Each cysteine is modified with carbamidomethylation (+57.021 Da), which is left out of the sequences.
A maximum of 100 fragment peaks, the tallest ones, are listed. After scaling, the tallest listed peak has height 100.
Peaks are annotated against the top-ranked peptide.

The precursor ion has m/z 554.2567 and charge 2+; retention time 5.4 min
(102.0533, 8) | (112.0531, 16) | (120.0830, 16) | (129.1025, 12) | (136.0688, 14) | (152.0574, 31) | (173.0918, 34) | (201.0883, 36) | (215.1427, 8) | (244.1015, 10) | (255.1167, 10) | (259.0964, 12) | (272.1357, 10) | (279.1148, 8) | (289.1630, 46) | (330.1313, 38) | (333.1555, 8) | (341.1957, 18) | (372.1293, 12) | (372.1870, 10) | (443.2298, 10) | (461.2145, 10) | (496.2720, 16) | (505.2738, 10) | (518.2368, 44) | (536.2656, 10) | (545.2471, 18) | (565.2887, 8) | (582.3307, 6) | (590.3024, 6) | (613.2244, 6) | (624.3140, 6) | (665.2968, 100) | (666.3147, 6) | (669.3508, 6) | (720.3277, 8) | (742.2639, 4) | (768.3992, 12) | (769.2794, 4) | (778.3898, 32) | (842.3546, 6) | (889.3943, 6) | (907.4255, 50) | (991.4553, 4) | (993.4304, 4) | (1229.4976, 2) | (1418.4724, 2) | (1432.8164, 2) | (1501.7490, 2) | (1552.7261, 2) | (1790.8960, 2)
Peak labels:
665.2968: y_6
907.4255: y_8
289.1630: y_2
518.2368: y_5
330.1313: b_3
201.0883: b_2
173.0918: a_2
778.3898: y_7
545.2471: prec-H2O(2+)
120.0830: imm. F
461.2145: y_4
272.1357: y_2-NH3
333.1555: y_6(2+)
Ranking: {"AEEIFGGDNR": "99%"}
Modifications: none; Chemical formula: C46H70N14O18; Theoretical neutral mass: 1106.4993 Da; Mass error: -0.4 ppm; Intensity explained: 58%; Order taken from the database: A1-E2, G7-D8, N9-R10

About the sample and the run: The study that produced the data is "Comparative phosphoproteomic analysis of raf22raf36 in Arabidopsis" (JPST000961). In terms of species, the sample is from Arabidopsis thaliana. Phosphopeptide-enriched protein digests from Arabidopsis plants analysed by LC-MS/MS on a TripleTOF 5600. Digest: trypsin. Data acquired on TripleTOF 5600.